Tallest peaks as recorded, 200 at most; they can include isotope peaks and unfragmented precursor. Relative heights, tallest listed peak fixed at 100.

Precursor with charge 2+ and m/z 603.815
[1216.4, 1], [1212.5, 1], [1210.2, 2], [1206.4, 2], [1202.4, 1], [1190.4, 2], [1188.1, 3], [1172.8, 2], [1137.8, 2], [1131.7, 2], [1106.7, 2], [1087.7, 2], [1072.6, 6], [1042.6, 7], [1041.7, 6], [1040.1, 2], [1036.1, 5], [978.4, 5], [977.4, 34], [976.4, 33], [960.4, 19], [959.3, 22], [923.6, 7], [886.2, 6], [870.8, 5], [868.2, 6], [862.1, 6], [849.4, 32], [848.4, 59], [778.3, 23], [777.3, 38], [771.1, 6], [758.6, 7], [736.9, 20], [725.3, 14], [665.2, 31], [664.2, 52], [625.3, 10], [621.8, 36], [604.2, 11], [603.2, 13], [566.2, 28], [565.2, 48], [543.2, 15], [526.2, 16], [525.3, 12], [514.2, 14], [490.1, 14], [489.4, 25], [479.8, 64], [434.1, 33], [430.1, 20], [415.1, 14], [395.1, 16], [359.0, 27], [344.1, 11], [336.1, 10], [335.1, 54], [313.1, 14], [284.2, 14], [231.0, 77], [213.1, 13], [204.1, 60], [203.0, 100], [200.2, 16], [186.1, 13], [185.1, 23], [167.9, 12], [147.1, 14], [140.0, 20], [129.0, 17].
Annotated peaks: y1 at 147.1, y2 at 204.1, y3 at 335.1, y4 at 434.1, y5 at 565.2, y6 at 664.2, y7 at 777.3, y8 at 848.4, y9 at 976.4, b2 at 231.0, b3 at 359.0, b4 at 430.1, b5 at 543.2, y1-18 at 129.0, y9-17 at 959.3, b2-18 at 213.1, b5-17 at 526.2, b6-17 at 625.3, a2 at 203.0, y7 13C at 778.3, y8 13C at 849.4
Ranked matches:
  TEQALVMVMGK, probability 0.99
Mods: none
Molecular formula: C51H91N13O16S2
Theoretical neutral mass: 1205.6148 Da
Cleavages seen: 9 of 10
Precursor neutral mass: 1205.615 Da
Residues the ladder does not order: T1-E2

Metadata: Sample from Xenopus laevis. Sample conditions: material: egg extract; extract: biotinylated H3.3 N-terminal tail peptide pull-down, streptavidin beads. The proteins underwent trypsin digestion. How were the spectra acquired? On Orbitrap Fusion, using HCD. Fragment masses are of low resolution, good to about 0.5 m/z.